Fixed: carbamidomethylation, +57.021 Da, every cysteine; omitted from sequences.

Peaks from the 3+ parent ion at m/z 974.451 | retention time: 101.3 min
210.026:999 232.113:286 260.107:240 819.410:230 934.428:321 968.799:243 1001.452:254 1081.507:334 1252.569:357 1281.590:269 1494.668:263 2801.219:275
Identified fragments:
y7: 819.410
y8: 934.428
y9: 1081.507
y11: 1252.569
y13: 1494.668
b2: 260.107
b10-18: 1001.452
a2: 232.113
ID: QMTTSDAANVHALSIEGNFDDCQGLVK
Match confidence: uncertain
Observed mass: 2920.331 Da

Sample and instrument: Proteolytic enzyme: trypsin. Measurements were performed with Q Exactive as the instrument.